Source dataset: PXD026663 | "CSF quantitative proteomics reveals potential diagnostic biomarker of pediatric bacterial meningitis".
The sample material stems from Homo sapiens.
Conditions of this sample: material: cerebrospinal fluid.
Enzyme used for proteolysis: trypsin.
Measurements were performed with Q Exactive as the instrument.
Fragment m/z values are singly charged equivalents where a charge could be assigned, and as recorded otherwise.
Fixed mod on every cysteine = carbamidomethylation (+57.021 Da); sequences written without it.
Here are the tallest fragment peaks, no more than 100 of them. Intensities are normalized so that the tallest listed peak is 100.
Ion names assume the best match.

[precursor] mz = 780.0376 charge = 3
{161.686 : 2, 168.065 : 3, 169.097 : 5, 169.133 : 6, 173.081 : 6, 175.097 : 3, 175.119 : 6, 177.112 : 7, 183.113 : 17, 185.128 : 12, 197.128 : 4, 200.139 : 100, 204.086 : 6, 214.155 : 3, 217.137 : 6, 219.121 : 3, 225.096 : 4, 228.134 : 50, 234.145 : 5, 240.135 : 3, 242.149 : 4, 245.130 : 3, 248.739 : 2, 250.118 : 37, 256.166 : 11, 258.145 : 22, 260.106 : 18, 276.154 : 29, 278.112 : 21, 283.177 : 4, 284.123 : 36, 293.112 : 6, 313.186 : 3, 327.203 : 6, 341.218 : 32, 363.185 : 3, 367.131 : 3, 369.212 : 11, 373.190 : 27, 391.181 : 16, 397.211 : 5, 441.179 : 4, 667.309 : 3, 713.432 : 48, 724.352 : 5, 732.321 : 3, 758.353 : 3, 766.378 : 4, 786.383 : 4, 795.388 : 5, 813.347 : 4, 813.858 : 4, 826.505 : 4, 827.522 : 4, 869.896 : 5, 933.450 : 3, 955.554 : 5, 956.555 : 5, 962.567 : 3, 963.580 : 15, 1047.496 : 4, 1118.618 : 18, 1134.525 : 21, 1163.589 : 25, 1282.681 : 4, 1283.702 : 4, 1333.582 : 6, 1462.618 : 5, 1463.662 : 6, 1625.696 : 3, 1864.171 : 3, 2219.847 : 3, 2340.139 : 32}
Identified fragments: y2 = 276.15; y3 = 391.18; y6 = 724.35; y7 = 795.39; y12 = 1333.58; y12 2+ = 667.31; y13 = 1462.62; y14 = 1625.70; y14 2+ = 813.35; y15 2+ = 869.90; b2 = 228.13; b3 = 341.22; y2-H2O = 258.15; y18-NH3 2+ = 1047.50; a2 = 200.14; int LMQ = 373.19
Top hit: NILMQLYEANSEHAGYLN[+0.9840]EK (confidence 99%)
Mods: deamidation on N18 | Molecular formula: C102H156N26O35S | Precursor error: -1.6 ppm | Matched intensity: 39% | Source protein: SPARC-like protein 1 (SPARCL1, Q14515) | Taxon: Homo sapiens | Residues the ladder does not order: N1-I2, M4-Q5, A9-H13, G15-L17, E19-K20